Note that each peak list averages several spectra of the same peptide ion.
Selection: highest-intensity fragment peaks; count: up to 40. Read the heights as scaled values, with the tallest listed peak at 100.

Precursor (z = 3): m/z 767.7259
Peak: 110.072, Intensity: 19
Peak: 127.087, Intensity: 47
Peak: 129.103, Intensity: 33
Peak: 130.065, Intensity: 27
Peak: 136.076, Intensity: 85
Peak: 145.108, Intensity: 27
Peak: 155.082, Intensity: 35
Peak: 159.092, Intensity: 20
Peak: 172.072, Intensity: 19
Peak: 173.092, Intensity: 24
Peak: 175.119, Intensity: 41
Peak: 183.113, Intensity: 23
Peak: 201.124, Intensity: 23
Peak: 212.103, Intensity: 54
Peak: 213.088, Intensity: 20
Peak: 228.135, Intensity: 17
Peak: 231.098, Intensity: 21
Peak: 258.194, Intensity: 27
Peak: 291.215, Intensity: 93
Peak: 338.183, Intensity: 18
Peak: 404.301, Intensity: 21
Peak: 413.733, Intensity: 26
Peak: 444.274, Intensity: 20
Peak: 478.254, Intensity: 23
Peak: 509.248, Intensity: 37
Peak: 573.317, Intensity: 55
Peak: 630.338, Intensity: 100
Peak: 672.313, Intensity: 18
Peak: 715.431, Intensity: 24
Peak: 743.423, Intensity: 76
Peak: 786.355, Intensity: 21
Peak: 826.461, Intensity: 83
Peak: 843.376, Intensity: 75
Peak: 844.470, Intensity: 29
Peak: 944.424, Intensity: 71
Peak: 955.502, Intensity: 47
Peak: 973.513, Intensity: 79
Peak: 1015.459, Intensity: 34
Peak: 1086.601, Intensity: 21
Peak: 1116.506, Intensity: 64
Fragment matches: 175.119 [y1]; 338.183 [y2]; 509.248 [y4]; 672.313 [y5]; 786.355 [y6]; 843.376 [y7]; 944.424 [y8]; 1015.459 [y9]; 1116.506 [y10]; 258.194 [b1]; 444.274 [b2]; 573.317 [b3]; 630.338 [b4]; 743.423 [b5]; 844.470 [b6]; 973.513 [b7]; 1086.601 [b8]; 826.461 [b6-H2O]; 955.502 [b7-H2O]; 715.431 [a5]; 155.082 [int. TA-H2O]; 172.072 [int. GN]; 173.092 [int. TA]; 183.113 [int. VT-H2O]; 201.124 [int. VT]; 213.088 [int. TE-H2O]; 231.098 [int. TE]; 136.076 [imm. Y]; 159.092 [imm. W]; 145.108 [cleaved tag]
Peptide call: [+144.1021]-LWEGLTELVTATGNYGNYR (confident, 99%)
Share of listed intensity explained: 77%

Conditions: Biological source: Plasmodium falciparum. These are HCD spectra.